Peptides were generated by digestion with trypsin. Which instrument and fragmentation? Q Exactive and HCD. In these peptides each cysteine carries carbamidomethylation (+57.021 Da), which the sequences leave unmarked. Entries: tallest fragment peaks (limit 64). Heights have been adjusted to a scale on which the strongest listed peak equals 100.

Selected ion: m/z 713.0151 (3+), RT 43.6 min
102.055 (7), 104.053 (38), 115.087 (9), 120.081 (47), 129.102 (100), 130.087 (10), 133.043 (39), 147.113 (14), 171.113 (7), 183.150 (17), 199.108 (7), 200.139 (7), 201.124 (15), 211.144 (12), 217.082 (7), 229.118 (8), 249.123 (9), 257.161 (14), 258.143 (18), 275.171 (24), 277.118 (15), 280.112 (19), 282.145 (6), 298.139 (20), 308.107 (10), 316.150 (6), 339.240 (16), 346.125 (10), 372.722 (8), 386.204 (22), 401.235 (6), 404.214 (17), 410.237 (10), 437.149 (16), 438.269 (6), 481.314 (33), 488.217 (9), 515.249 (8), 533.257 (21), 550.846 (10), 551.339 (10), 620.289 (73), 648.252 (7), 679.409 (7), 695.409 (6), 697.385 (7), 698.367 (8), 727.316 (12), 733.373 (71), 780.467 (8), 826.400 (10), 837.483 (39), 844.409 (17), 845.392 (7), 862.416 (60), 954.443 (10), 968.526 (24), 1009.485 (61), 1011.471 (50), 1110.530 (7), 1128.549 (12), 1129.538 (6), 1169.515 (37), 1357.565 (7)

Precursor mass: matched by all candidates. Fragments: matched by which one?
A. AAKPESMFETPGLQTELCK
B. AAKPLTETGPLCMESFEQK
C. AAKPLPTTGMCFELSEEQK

C

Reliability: 0.99
Fragment assignments: 147.113: y1 | 275.171: y2 | 404.214: y3 | 533.257: y4 | 620.289: y5 | 733.373: y6 | 862.416: y7 | 1009.485: y8 | 1169.515: y9 | 1357.565: y11 | 481.314: b5 | 679.409: b7 | 780.467: b8 | 837.483: b9 | 968.526: b10 | 1128.549: b11 | 129.102: y1-H2O | 130.087: y1-NH3 | 257.161: y2-H2O | 258.143: y2-NH3 | 386.204: y3-H2O | 515.249: y4-H2O | 844.409: y7-H2O | 845.392: y7-NH3 | 410.237: b9-H2O 2+ | 115.087: a2 | 171.113: internal-PT-CO | 183.150: internal-PL-CO | 199.108: internal-PT | 200.139: internal-AK | 201.124: internal-LS | 211.144: internal-PL | 217.082: internal-SE | 249.123: internal-FE-CO | 277.118: internal-FE | 280.112: internal-CF-CO | 308.107: internal-CF | 339.240: internal-KPL | 346.125: internal-SEE | 437.149: internal-CFE | 488.217: internal-PTTGM | 648.252: internal-PTTGMC | 102.055: immonium E | 104.053: immonium M | 120.081: immonium F | 133.043: immonium C(cam)